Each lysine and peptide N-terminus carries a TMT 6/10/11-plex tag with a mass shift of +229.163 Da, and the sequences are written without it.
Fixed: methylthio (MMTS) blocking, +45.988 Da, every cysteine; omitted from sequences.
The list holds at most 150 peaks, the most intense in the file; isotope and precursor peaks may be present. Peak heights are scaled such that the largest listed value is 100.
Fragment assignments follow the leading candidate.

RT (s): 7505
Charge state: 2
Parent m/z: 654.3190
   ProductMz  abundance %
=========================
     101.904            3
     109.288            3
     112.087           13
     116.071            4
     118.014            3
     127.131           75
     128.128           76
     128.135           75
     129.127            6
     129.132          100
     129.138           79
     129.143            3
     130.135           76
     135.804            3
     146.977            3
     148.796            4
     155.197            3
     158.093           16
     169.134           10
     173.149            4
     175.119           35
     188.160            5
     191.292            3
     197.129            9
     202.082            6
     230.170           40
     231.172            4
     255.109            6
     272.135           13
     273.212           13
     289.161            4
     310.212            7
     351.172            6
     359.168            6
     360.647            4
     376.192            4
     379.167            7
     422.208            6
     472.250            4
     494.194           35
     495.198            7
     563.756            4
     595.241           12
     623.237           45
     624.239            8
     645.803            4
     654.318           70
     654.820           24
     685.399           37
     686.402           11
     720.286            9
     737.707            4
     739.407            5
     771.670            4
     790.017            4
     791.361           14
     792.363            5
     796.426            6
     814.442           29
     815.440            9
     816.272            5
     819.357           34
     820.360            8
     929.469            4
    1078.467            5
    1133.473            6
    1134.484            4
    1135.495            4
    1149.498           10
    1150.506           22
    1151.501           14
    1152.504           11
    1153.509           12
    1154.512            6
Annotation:
mz,ion
175.12,y1
289.16,y2
376.19,y3
685.40,y6
814.44,y7
929.47,y8
379.17,b1
494.19,b2
623.24,b3
720.29,b4
819.36,b5
158.09,y1-NH3
272.14,y2-NH3
359.17,y3-NH3
472.25,y4-NH3
796.43,y7-H2O
351.17,a1
595.24,a3
791.36,a5
645.80,p-NH3 2+
654.32,p 2+
169.13,internal PV-CO
197.13,internal PV
202.08,internal SN
310.21,internal PVL
112.09,imm. R-NH3
230.17,whole tag
127.13,reporter
128.13,reporter
128.14,reporter
129.13,reporter
129.13,reporter
129.14,reporter
129.14,reporter
130.14,reporter
231.17,whole tag iso1
495.20,b2 iso1
624.24,b3 iso1
654.82,p 2+ iso1
686.40,y6 iso1
792.36,a5 iso1
815.44,y7 iso1
820.36,b5 iso1
Best hit: CDEPVLSNR, confident, 99%
Elemental formula: C50[13C]4H91N14[15N]O18S2
Monoisotopic mass: 1306.6212 Da
Precursor error: +1.7 ppm
Intensity explained: 85%
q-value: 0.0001
Observed mass: 1306.623 Da

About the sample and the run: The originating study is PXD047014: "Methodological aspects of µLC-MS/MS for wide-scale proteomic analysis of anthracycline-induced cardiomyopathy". Organism: Oryctolagus cuniculus. The sample: strain: New Zealand White; material: left ventricular myocardium; tmt channels: daunorubicin-treated and saline control, 3 animals each. Protease for the digest: trypsin. Acquisition: HCD on Q Exactive.